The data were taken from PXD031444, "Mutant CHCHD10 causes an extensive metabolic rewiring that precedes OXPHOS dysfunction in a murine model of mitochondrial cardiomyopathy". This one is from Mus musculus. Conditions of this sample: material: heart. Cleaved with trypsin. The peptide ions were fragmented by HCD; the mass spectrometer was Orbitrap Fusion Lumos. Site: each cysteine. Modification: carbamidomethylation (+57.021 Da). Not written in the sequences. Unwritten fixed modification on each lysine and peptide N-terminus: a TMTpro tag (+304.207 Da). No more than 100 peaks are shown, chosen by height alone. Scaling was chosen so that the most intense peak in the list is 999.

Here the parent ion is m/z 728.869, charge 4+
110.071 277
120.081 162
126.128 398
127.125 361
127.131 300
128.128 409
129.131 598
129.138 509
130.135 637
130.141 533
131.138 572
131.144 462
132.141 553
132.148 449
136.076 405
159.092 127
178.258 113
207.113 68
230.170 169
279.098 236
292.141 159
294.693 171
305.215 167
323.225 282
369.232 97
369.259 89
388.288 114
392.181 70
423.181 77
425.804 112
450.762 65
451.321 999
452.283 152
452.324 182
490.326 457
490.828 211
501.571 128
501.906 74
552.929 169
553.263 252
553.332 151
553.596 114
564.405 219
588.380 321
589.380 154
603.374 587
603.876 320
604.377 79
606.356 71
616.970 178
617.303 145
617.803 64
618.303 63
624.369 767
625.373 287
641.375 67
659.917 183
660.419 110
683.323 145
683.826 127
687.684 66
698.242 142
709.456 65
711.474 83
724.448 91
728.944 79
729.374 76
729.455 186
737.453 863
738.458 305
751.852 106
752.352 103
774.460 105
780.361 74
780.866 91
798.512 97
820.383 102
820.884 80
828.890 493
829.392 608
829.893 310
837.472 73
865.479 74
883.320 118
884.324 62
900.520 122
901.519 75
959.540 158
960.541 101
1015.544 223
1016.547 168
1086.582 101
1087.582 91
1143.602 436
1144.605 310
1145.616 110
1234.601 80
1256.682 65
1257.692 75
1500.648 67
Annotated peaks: y1 at 451.32, y2 at 588.38, y2++ at 294.69, y3 at 774.46, y5 at 959.54, y7 at 1234.60, y8++ at 683.32, y9++ at 751.85, y9+++ at 501.57, y10++ at 780.36, y11++ at 828.89, y11+++ at 552.93, b1 at 452.28, b2 at 553.33, b3 at 624.37, b4 at 737.45, b5 at 900.52, b6 at 1015.54, b7 at 1086.58, b8 at 1143.60, b9 at 1256.68, y11-NH3++ at 820.38, b3-H2O at 606.36, a4 at 709.46, internal YD at 279.10, internal PGH at 292.14, internal IYD at 392.18, internal PGHM at 423.18, internal PGHMCN[Deamidated] at 698.24, imm H at 110.07, imm F at 120.08, imm Y at 136.08, imm W at 159.09, cleaved tag at 305.22, reporter ion at 126.13, reporter ion at 127.13, reporter ion at 127.13, reporter ion at 128.13, reporter ion at 129.13, reporter ion at 129.14, reporter ion at 130.14, reporter ion at 130.14, reporter ion at 131.14, reporter ion at 131.14, reporter ion at 132.14, reporter ion at 132.15, y1 M+1 at 452.32, y9+++ M+1 at 501.91, y11+++ M+1 at 553.26, y11+++ M+2 at 553.60, y2 M+1 at 589.38, b3 M+1 at 625.37, y8++ M+1 at 683.83, b4 M+1 at 738.46, y9++ M+1 at 752.35, y10++ M+1 at 780.87, y11-NH3++ M+1 at 820.88, y11++ M+1 at 829.39, y11++ M+2 at 829.89, b5 M+1 at 901.52, y5 M+1 at 960.54, b6 M+1 at 1016.55, b7 M+1 at 1087.58, b8 M+1 at 1144.61, b8 M+2 at 1145.62, b9 M+1 at 1257.69
Top hit: FTAIYDAGIPGHMCN[Deamidated]GQWHK
Confidence in the match: very strong
Alternatives: none
Mods: deamidation on N15; Elemental formula: C119[13C]14H196N30[15N]4O35S2; Calculated mass: 2911.4395 Da; Intensity explained: 78%; Bond coverage: 17 of 19; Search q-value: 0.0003; Organism: Mus musculus; Precursor neutral mass: 2911.447 Da; Stretches of unproven order: C14-N15, G16-Q17